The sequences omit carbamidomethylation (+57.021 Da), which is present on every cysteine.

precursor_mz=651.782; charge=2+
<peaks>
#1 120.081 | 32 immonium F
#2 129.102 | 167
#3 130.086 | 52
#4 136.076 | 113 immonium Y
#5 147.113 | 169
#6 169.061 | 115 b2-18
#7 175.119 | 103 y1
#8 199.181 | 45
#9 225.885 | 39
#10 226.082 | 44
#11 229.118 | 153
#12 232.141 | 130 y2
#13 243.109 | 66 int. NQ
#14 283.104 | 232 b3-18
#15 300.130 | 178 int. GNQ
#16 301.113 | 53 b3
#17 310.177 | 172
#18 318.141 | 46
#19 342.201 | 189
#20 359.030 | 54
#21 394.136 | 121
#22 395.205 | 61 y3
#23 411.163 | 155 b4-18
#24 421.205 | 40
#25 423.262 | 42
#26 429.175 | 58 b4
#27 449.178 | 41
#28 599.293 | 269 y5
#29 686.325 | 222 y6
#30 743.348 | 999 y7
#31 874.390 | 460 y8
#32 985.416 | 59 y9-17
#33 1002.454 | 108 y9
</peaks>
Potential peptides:
- EGNQMGSGFYGR | 0.99
Matched intensity: 71%; Taxon: Solanum lycopersicum; Precursor neutral mass: 1301.549 Da

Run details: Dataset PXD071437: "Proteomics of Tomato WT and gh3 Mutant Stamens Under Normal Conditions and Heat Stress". Sample origin: Solanum lycopersicum. The sample: strain: Micro-Tom; material: stamens from 10 mm floral buds. Protein digestion was performed with trypsin. Which instrument? Q Exactive.